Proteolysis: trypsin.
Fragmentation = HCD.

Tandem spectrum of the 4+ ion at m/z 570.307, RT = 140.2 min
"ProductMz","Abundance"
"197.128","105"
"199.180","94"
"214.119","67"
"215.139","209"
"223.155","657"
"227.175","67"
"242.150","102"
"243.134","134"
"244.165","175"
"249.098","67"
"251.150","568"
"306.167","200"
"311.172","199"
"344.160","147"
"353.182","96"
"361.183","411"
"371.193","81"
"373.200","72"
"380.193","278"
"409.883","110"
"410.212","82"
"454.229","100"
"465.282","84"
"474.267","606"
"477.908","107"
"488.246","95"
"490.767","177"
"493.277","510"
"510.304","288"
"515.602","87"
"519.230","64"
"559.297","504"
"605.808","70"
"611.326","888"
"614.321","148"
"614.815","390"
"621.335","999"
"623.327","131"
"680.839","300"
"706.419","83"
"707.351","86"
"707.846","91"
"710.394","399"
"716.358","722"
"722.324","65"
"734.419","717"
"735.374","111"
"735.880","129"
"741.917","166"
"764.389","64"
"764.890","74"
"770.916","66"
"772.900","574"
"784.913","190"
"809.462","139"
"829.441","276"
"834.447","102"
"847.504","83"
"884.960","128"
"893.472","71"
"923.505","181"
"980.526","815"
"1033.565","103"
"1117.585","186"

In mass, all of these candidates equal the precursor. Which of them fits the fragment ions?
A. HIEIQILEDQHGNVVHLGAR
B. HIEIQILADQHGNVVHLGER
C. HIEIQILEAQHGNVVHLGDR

B - HIEIQILADQHGNVVHLGER.

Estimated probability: 0.99
What each peak is: {"361.183": "y3", "474.267": "y4", "611.326": "y5", "306.167": "y5++", "710.394": "y6", "809.462": "y7", "923.505": "y8", "980.526": "y9", "490.767": "y9++", "1117.585": "y10", "559.297": "y10++", "373.200": "y10+++", "623.327": "y11++", "680.839": "y12++", "454.229": "y12+++", "716.358": "y13++", "477.908": "y13+++", "772.900": "y14++", "515.602": "y14+++", "829.441": "y15++", "893.472": "y16++", "251.150": "b2", "380.193": "b3", "493.277": "b4", "621.335": "b5", "311.172": "b5++", "734.419": "b6", "847.504": "b7", "1033.565": "b9", "735.374": "b13++", "784.913": "b14++", "834.447": "b15++", "344.160": "y3-NH3", "614.321": "y11-H2O++", "614.815": "y11-NH3++", "707.351": "y13-H2O++", "707.846": "y13-NH3++", "764.389": "y14-NH3++", "884.960": "y16-NH3++", "223.155": "a2", "465.282": "a4", "199.180": "IL-CO internal", "214.119": "NV internal", "215.139": "IE-CO internal", "227.175": "IL internal", "242.150": "IQ internal", "243.134": "IE internal", "353.182": "EIQ-H2O internal", "371.193": "EIQ internal", "735.880": "b13++ isotope", "764.890": "y14-NH3++ isotope"}